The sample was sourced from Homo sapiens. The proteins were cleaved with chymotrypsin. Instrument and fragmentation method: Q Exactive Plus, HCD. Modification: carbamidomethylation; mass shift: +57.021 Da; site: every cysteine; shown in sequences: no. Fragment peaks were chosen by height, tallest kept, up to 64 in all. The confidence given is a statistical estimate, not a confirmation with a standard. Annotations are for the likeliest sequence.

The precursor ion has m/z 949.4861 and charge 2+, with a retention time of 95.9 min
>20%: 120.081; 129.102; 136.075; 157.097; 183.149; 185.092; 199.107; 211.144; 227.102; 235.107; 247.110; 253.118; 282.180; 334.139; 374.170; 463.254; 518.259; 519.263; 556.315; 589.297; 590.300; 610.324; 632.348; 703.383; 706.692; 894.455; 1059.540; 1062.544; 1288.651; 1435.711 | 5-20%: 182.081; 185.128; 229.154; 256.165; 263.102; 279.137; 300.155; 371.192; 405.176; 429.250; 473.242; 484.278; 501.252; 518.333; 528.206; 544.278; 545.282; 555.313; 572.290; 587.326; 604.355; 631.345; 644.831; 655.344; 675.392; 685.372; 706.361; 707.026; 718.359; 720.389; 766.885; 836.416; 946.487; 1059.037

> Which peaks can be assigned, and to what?
120.081 = imm(F), 136.075 = imm(Y), 182.081 = y1, 235.107 = y2-H2O, 253.118 = y2, 282.180 = internal PLA, 374.170 = internal PEF, 429.250 = internal FPLA, 463.254 = y4, 518.333 = b4, 610.324 = y5, 655.344 = internal PEFPLA, 718.359 = b13++, 720.389 = b6, 766.885 = b14++, 836.416 = y7, 894.455 = b8, 1062.544 = b10, 1288.651 = b12, 1435.711 = b13

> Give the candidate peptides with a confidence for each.
KYILSDSSPAPEFPLAY (99%)

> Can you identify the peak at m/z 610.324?
You are looking at y5 at m/z 610.324, which corresponds to the last 5 residues (FPLAY), charge 1+.

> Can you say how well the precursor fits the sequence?
The calculated m/z comes out at 949.4827, for an error of +3.5 ppm.

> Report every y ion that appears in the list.
y1, y2, y4, y5 and y7.

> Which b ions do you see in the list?
b4, b6, b8, b10, b12, b13 and b14.